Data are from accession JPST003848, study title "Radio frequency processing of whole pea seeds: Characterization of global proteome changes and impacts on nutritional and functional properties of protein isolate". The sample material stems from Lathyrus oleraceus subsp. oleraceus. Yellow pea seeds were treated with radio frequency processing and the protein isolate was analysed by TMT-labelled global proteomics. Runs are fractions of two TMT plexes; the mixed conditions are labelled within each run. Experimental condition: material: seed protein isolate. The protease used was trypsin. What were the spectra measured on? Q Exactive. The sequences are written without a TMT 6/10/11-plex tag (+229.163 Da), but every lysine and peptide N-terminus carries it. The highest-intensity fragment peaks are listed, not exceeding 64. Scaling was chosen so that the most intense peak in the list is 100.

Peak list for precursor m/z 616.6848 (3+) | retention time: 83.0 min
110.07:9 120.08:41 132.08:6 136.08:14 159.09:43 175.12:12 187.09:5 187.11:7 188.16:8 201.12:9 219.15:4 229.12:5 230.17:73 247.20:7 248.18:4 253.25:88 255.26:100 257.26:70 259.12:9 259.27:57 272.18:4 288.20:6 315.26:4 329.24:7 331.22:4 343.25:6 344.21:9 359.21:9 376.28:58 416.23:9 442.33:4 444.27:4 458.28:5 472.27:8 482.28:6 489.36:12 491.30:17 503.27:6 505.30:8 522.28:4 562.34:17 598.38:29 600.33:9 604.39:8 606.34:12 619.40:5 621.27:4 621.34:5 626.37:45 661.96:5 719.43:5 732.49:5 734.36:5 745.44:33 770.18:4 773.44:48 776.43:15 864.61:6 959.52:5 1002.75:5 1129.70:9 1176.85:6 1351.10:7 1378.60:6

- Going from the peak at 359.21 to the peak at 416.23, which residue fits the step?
  The spacing of 57.02 matches glycine (G), whose residue mass is 57.02.

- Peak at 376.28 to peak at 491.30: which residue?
  The spacing of 115.02 matches aspartate (D), whose residue mass is 115.03.

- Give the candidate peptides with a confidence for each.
  EGPLFWIDVADK - near certain

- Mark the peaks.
  120.08 [imm F], 159.09 [imm W], 230.17 [cleaved tag], 331.22 [a1], 359.21 [b1], 376.28 [y1], 416.23 [b2], 491.30 [y2], 562.34 [y3], 598.38 [a4], 626.37 [b4], 745.44 [a5], 773.44 [b5], 776.43 [y5], 959.52 [b6]

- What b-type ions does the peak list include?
  b1, b2, b4, b5 and b6.